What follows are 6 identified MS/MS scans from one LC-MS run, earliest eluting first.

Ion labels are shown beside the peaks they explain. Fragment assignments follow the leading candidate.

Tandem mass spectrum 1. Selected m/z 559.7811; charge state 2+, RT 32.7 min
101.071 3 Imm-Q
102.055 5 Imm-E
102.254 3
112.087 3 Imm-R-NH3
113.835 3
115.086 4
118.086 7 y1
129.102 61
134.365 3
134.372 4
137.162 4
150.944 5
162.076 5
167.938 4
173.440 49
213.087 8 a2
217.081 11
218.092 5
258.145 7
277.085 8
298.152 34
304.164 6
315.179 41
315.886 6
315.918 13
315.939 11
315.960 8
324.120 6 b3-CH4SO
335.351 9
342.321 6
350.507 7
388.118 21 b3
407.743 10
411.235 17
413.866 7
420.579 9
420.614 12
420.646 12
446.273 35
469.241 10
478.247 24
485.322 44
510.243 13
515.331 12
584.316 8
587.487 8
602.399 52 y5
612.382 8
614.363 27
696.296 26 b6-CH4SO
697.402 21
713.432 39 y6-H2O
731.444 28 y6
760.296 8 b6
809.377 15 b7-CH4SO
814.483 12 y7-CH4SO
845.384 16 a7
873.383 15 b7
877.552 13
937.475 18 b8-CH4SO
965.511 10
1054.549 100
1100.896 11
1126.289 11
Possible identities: {"[-17.0265]-QEM[+15.9949]ESRLKV": 0.99}
Calculated mass: 1117.5438 Da | Matched intensity: 28%

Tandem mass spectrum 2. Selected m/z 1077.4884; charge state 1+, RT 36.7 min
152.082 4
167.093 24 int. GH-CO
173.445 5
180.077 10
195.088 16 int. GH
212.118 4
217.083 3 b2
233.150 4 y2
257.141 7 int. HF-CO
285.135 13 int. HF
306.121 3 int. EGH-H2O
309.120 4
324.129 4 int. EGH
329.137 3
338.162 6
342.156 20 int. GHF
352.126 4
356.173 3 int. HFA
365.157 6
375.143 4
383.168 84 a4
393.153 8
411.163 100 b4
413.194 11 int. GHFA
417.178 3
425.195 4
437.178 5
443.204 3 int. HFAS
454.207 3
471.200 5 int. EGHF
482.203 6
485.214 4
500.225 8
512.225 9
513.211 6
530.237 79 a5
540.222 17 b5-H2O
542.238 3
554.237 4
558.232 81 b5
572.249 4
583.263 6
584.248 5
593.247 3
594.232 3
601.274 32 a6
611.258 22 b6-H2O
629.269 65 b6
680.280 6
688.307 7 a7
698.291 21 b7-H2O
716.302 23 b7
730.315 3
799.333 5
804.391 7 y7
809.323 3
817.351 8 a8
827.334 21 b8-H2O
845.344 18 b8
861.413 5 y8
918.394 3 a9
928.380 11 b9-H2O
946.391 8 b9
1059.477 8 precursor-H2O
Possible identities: {"SEGHFASETI": 0.99}
Calculated mass: 1076.4775 Da | Matched intensity: 83%

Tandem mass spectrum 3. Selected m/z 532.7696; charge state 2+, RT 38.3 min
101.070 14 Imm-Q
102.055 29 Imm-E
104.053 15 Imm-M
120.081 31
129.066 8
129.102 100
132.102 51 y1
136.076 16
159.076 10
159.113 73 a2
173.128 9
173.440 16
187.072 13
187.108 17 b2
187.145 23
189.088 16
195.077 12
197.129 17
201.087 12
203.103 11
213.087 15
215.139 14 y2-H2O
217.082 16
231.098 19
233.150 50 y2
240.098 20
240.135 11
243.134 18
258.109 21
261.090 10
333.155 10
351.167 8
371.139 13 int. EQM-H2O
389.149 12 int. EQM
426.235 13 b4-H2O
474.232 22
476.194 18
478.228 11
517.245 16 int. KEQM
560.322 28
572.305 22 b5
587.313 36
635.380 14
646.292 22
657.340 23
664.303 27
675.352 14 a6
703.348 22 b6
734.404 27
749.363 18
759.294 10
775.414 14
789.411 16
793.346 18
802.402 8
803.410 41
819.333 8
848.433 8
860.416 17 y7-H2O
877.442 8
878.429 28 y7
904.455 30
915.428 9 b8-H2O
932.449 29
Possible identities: {"SVKEQMETI": 0.99}
Calculated mass: 1063.5220 Da | Matched intensity: 33%

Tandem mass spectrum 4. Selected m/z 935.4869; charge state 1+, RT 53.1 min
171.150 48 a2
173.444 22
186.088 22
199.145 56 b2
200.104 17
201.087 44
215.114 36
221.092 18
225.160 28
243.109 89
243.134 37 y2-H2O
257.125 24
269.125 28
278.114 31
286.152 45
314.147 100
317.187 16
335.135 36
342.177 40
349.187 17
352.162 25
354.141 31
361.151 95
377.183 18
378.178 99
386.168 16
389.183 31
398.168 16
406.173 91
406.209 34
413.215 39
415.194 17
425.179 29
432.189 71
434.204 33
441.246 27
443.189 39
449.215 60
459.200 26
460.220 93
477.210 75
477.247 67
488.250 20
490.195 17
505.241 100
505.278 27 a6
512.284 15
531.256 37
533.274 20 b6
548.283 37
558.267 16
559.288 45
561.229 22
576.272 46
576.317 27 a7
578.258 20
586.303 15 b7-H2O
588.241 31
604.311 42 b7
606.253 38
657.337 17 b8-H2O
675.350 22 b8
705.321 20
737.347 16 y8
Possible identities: {"VVYGGGAAEI": 0.90}
Calculated mass: 934.4760 Da | Matched intensity: 13%

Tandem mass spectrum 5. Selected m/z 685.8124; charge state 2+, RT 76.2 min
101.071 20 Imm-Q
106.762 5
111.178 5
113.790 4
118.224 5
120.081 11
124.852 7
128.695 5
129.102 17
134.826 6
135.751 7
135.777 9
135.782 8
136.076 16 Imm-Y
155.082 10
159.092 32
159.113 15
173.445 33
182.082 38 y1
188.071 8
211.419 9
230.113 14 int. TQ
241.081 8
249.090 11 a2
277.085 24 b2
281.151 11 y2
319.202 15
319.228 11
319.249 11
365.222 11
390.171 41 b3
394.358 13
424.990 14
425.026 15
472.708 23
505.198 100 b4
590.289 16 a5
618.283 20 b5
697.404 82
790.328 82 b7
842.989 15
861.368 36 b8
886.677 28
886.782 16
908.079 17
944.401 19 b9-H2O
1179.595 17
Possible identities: {"M[+15.9949]ELDIGDATQVY": 0.99}
Calculated mass: 1369.6071 Da | Matched intensity: 48%

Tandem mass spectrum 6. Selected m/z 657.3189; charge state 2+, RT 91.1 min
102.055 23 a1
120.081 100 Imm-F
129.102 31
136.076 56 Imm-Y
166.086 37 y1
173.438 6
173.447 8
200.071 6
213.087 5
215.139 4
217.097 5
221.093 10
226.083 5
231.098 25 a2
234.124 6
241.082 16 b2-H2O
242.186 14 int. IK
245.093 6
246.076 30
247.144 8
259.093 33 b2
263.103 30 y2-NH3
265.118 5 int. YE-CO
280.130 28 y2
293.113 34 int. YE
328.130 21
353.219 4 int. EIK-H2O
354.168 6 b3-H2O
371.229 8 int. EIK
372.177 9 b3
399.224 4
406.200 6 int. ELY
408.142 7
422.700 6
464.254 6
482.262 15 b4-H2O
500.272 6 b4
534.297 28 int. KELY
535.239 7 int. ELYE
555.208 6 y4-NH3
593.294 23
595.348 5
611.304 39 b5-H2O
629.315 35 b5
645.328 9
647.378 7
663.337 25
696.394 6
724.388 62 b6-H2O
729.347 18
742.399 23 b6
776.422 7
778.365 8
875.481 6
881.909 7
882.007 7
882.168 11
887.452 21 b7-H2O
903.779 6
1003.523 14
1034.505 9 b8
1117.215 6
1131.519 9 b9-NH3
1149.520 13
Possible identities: {"EEIKELYENF": 0.99}
Calculated mass: 1312.6187 Da | Matched intensity: 66%

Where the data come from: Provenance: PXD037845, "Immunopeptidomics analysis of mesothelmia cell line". Sample organism: Homo sapiens. Proteolytic digestion was not part of the sample preparation. The instrument was Orbitrap Fusion.